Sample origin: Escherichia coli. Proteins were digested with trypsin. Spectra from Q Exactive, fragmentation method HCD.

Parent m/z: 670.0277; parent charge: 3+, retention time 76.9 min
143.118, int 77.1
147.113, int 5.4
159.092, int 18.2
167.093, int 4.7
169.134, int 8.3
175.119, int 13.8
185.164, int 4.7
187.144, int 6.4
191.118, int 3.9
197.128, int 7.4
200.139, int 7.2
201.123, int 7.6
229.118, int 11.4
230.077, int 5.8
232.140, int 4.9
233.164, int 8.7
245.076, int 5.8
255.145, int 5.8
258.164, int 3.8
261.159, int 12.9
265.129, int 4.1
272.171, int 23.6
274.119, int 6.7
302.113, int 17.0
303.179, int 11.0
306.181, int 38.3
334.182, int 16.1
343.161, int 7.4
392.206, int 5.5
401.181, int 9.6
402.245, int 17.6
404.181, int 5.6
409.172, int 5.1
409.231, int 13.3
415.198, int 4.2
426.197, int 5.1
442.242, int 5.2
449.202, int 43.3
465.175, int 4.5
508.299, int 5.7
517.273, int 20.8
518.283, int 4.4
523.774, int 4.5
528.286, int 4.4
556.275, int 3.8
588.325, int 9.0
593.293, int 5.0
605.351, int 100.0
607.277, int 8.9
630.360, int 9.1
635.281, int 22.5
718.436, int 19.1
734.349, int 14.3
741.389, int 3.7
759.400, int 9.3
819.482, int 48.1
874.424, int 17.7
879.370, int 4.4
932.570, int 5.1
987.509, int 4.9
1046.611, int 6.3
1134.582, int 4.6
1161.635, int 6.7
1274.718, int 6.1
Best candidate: [+57.0215]-LYDWVLDNITIPVHPR, probability 0.75
Measured neutral mass: 2007.061 Da
Identified fragments:
143.118, int 77.1 [a1]
147.113, int 5.4 [unknown]
159.092, int 18.2 [immonium W]
167.093, int 4.7 [unknown]
169.134, int 8.3 [int. PV-CO]
175.119, int 13.8 [y1]
185.164, int 4.7 [unknown]
187.144, int 6.4 [unknown]
191.118, int 3.9 [unknown]
197.128, int 7.4 [int. PV]
200.139, int 7.2 [unknown]
201.123, int 7.6 [int. LD-CO]
229.118, int 11.4 [int. LD]
230.077, int 5.8 [int. DN]
232.140, int 4.9 [unknown]
233.164, int 8.7 [unknown]
245.076, int 5.8 [unknown]
255.145, int 5.8 [y2-NH3]
258.164, int 3.8 [unknown]
261.159, int 12.9 [unknown]
265.129, int 4.1 [unknown]
272.171, int 23.6 [y2]
274.119, int 6.7 [int. DW-CO]
302.113, int 17.0 [int. DW]
303.179, int 11.0 [y5++]
306.181, int 38.3 [a2]
334.182, int 16.1 [unknown]
343.161, int 7.4 [int. LDN]
392.206, int 5.5 [y3-NH3]
401.181, int 9.6 [int. DWV]
402.245, int 17.6 [unknown]
404.181, int 5.6 [unknown]
409.172, int 5.1 [unknown]
409.231, int 13.3 [y3]
415.198, int 4.2 [unknown]
426.197, int 5.1 [unknown]
442.242, int 5.2 [unknown]
449.202, int 43.3 [b3]
465.175, int 4.5 [int. YDW]
508.299, int 5.7 [y4]
517.273, int 20.8 [unknown]
518.283, int 4.4 [unknown]
523.774, int 4.5 [unknown]
528.286, int 4.4 [unknown]
556.275, int 3.8 [unknown]
588.325, int 9.0 [y5-NH3]
593.293, int 5.0 [unknown]
605.351, int 100.0 [y5]
607.277, int 8.9 [unknown]
630.360, int 9.1 [unknown]
635.281, int 22.5 [b4]
718.436, int 19.1 [y6]
734.349, int 14.3 [b5]
741.389, int 3.7 [unknown]
759.400, int 9.3 [unknown]
819.482, int 48.1 [y7]
874.424, int 17.7 [unknown]
879.370, int 4.4 [unknown]
932.570, int 5.1 [y8]
987.509, int 4.9 [unknown]
1046.611, int 6.3 [y9]
1134.582, int 4.6 [unknown]
1161.635, int 6.7 [y10]
1274.718, int 6.1 [y11]